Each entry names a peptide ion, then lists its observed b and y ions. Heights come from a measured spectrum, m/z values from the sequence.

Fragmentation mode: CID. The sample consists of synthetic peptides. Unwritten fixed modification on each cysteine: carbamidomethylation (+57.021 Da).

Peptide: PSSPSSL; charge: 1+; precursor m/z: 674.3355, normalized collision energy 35
219.134 4 y2
272.124 8 b3
306.166 4 y3
369.177 3 b4
403.219 100 y4
456.209 7 b5
490.251 53 y5
543.241 21 b6
577.283 3 y6

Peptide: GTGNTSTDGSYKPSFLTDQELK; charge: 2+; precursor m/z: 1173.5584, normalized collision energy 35
389.239 3 y3
431.188 3 b5
517.298 32 y4
518.221 8 b6
585.257 1 b12++
619.268 3 b7
632.325 11 y5
633.784 4 b13++
653.356 2 y11++
677.299 2 b14++
733.373 23 y6
734.295 32 b8
734.888 10 y12++
750.834 1 b15++
791.317 3 b9
806.914 6 y14++
807.376 10 b16++
846.457 22 y7
857.900 2 b17++
864.428 3 y15++
878.349 5 b10
914.952 6 y16++
915.413 6 b18++
958.468 16 y17++
979.442 6 b19++
993.525 19 y8
1008.992 14 y18++
1041.412 9 b11
1043.964 4 b20++
1066.013 8 y19++
1080.557 13 y9
1094.524 26 y20++
1100.506 11 b21++
1145.048 3 y21++
1177.610 31 y10
1266.560 3 b13
1305.705 43 y11
1353.592 8 b14
1468.768 21 y12
1500.660 11 b15
1555.800 8 y13
1612.822 100 y14
1613.744 99 b16
1714.792 5 b17
1727.849 10 y15
1828.896 6 y16
1829.819 44 b18
1915.928 4 y17
1957.877 4 b19

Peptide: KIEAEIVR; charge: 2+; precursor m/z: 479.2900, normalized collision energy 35
175.119 4 y1
242.186 5 b2
274.187 3 y2
371.229 4 b3
387.271 9 y3
415.243 1 y7++
442.266 2 b4
516.314 8 y4
571.309 3 b5
587.351 28 y5
684.393 2 b6
716.394 100 y6
783.461 4 b7
829.478 73 y7

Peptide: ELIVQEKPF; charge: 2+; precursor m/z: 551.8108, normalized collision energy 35
166.086 11 y1
243.134 18 b2
263.139 66 y2
324.671 3 y5++
356.218 16 b3
374.205 20 y6++
391.234 32 y3
420.745 3 b7++
430.747 19 y7++
455.286 22 b4
469.271 28 b8++
487.289 8 y8++
520.277 64 y4
583.345 10 b5
648.335 100 y5
712.388 60 b6
747.404 78 y6
840.483 34 b7
860.488 31 y7
937.535 4 b8
973.572 1 y8

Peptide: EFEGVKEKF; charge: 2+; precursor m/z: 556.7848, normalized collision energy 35
166.086 33 y1
277.118 100 b2
294.181 50 y2
354.208 33 y6++
410.198 33 b7++
418.729 33 y7++
423.224 33 y3
474.245 100 b8++
492.263 100 y8++
551.319 50 y4
707.409 100 y6
819.388 33 b7
836.451 83 y7
947.483 50 b8

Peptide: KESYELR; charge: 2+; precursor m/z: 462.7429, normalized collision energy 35
175.119 5 y1
258.145 7 b2
288.203 80 y2
345.177 2 b3
417.246 8 y3
508.240 1 b4
580.309 8 y4
637.283 33 b5
667.341 84 y5
750.367 3 b6
796.384 100 y6

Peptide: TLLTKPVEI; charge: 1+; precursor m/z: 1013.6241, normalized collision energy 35
328.223 10 b3
429.271 72 b4
457.266 46 y4
557.366 31 b5
585.361 48 y5
654.419 10 b6
686.408 47 y6
753.487 36 b7
799.492 30 y7
882.529 100 b8
912.576 2 y8